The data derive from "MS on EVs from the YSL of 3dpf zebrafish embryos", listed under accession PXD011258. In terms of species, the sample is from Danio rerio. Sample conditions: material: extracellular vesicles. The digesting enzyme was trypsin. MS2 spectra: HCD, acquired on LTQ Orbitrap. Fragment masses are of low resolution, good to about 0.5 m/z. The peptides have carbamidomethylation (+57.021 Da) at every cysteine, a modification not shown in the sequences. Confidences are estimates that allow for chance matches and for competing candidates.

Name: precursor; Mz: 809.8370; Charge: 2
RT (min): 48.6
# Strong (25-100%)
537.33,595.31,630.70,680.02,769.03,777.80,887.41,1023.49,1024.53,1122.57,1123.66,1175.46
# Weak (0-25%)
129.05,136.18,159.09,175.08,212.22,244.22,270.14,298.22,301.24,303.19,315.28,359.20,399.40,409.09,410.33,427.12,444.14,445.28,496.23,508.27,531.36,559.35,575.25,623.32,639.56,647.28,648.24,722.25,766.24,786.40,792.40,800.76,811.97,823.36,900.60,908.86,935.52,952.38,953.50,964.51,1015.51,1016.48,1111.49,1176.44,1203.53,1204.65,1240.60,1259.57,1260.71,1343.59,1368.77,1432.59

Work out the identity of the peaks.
[(175.08, "y(1)"), (409.09, "y(3)"), (508.27, "y(4)"), (623.32, "y(5)"), (786.40, "y(6)"), (887.41, "y(7)"), (1015.51, "y(8)"), (1175.46, "y(9)"), (1432.59, "y(12)"), (244.22, "b(2)"), (315.28, "b(3)"), (444.14, "b(4)"), (1111.49, "b(9)"), (800.76, "precursor-18^2"), (136.18, "immonium Y"), (1016.48, "y(8) 13C"), (1176.44, "y(9) 13C")]

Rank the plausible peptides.
WGAECQTYDVSM[Oxidation]R (99%)

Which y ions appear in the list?
y1, y3, y4, y5, y6, y7, y8, y9 and y12.

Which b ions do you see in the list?
b2, b3, b4 and b9.